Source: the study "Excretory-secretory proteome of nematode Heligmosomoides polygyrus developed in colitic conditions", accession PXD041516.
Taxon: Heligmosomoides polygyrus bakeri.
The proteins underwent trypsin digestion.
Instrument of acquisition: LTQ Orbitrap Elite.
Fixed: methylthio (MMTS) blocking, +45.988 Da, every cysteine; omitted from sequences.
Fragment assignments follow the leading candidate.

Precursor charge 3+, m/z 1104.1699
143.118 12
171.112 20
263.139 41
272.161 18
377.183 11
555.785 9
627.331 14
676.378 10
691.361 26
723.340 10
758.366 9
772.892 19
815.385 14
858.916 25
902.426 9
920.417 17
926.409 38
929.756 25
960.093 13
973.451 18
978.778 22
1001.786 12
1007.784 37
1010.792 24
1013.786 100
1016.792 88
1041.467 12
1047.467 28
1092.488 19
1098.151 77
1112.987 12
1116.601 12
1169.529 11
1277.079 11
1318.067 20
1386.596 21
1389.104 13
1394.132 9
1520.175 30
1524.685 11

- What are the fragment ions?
  263.139 = y2; 377.183 = y3; 758.366 = y6; 815.385 = y7; 973.451 = y9; 1318.067 = y24²⁺; 1386.596 = y25²⁺; 1520.175 = y28²⁺; 1013.786 = y28³⁺; 1047.467 = y29³⁺; 171.112 = b2; 272.161 = b3; 676.378 = b7; 1116.601 = b11; 627.331 = b12²⁺; 691.361 = b13²⁺; 772.892 = b14²⁺; 858.916 = b16²⁺; 902.426 = b17²⁺; 1112.987 = b21²⁺; 1169.529 = b22²⁺; 1277.079 = b25²⁺; 1394.132 = b27²⁺; 1524.685 = b29²⁺; 143.118 = a2

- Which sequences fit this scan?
  - GLTPGLHGFHVHQYGDSTNGCISAGPHFNPF (99%)